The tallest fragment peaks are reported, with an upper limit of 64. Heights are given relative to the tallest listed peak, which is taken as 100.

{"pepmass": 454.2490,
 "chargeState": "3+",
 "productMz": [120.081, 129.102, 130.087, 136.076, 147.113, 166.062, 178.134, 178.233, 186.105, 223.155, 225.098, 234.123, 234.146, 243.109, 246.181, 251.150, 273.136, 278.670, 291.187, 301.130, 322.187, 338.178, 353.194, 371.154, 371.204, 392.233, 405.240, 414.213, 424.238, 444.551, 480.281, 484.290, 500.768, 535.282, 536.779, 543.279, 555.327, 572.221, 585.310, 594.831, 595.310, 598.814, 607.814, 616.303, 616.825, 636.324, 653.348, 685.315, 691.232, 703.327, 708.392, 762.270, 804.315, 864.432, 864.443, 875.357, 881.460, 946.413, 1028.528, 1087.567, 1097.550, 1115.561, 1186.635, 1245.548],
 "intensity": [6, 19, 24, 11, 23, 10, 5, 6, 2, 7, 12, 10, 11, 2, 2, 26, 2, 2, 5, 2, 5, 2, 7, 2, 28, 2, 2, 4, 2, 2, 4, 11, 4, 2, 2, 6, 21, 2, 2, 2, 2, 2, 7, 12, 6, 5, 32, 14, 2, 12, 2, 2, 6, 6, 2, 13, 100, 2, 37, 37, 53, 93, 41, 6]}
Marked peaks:
ion	m/z
y(1) +K	147.113
y(2) +V	246.181
y(4) +FS	480.281
y(5) +D	595.310
y(6) +I	708.392
b(5)	653.348
b(7) +ID	881.460
b(8) +F	1028.528
b(9) +S	1115.561
b(10)²⁺ +V	607.814
y(1)-H2O	129.102
y(1)-NH3	130.087
b(3)-NH3	424.238
b(5)-NH3	636.324
b(7)-NH3	864.432
b(9)-H2O	1097.550
b(10)-H2O²⁺	598.814
a(9)	1087.567
F immonium	120.081
Top hit: RQRPDIDFSVK (0.99)
Mods: none | Intensity explained: 58% | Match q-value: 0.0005 | Observed mass: 1359.725 Da | Order taken from the database: R1-D5

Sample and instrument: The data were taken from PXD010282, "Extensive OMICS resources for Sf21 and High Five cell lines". The study's record names Spodoptera frugiperda and Trichoplusia ni. Conditions of this sample: strain: High Five; material: cells; extract: tryptic peptides, high pH reversed-phase prefractionated; method: MaxQuant Andromeda peak list, HCD FTMS. Proteins were proteolysed with trypsin. The software merged each recognised isotope cluster into one peak at charge 1.